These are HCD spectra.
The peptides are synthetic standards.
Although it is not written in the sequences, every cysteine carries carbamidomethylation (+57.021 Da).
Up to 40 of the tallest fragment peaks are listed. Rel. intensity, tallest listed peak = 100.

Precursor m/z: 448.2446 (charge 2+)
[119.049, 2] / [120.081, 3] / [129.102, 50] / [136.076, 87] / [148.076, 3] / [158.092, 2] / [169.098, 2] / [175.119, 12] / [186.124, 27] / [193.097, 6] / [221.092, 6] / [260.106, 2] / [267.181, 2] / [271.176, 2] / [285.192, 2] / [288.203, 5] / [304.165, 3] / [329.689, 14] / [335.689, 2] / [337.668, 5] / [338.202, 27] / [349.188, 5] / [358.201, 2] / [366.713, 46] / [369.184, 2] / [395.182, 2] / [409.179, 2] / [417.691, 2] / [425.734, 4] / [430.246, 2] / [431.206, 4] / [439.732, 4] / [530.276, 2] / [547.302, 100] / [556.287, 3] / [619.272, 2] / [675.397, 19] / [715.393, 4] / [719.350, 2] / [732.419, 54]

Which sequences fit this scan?
YGKVCLR (near certain, 98%)

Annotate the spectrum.
y4 at 547.302, imm(Y) at 136.076, y6 at 732.419, y6 2+ at 366.713, int. GK at 186.124, y5 2+ at 338.202, y5 at 675.397, y5-NH3 2+ at 329.689, y1 at 175.119, b2 at 221.092, a2 at 193.097, y2 at 288.203, b3 at 349.188, prec-NH3 2+ at 439.732, y3-NH3 at 431.206, y6-NH3 at 715.393, y2-NH3 at 271.176, int. GKV at 285.192, int. VC at 260.106, y6-NH3 2+ at 358.201, y4-NH3 at 530.276, b4-H2O at 430.246, y1-NH3 at 158.092